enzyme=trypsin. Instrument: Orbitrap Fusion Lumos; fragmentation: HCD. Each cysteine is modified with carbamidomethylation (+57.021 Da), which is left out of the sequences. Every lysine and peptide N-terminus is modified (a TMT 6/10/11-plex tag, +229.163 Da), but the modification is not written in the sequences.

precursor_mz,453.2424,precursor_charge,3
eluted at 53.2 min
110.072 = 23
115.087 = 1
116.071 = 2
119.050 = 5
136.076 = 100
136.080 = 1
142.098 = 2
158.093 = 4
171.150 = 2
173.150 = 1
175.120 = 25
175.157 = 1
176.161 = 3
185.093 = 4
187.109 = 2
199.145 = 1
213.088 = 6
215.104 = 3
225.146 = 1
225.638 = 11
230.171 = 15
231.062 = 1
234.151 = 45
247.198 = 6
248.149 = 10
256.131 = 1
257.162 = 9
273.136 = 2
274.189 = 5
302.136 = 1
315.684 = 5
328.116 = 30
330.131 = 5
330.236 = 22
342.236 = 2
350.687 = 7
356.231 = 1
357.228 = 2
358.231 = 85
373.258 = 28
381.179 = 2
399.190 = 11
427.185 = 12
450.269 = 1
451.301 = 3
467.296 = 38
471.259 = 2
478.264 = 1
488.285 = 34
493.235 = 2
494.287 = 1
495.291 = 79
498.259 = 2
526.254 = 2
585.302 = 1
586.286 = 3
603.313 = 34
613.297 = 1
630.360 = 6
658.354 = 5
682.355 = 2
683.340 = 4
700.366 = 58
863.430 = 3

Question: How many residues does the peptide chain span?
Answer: 9 residues.

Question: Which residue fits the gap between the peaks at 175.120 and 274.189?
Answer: The gap comes to 99.069. The residue that fits is valine (V), residue mass 99.068.

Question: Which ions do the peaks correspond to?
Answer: 175.120 (y1 +R) | 274.189 (y2 +V) | 373.258 (y3 +V) | 488.285 (y4 +D) | 603.313 (y5 +D) | 700.366 (y6 +P) | 350.687 (y6(2+)) | 863.430 (y7 +Y) | 358.231 (b1 +Q) | 495.291 (b2 +H) | 248.149 (b2(2+)) | 658.354 (b3 +Y) | 493.235 (b6(2+) +PDD) | 158.093 (y1-17) | 257.162 (y2-17) | 356.231 (y3-17) | 471.259 (y4-17) | 585.302 (y5-18) | 586.286 (y5-17) | 682.355 (y6-18) | 683.340 (y6-17) | 478.264 (b2-17) | 330.236 (a1) | 467.296 (a2) | 630.360 (a3) | 171.150 (internal-VV-28) | 185.093 (internal-PD-28) | 187.109 (internal-DV-28) | 199.145 (internal-VV) | 213.088 (internal-PD) | 215.104 (internal-DV) | 231.062 (internal-DD) | 328.116 (internal-PDD) | 330.131 (internal-DDV) | 427.185 (internal-PDDV) | 526.254 (internal-PDDVV) | 110.072 (H immonium) | 136.076 (Y immonium) | 230.171 (whole tag)

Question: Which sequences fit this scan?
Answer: QHYPDDVVR
Certainty: very high, 99%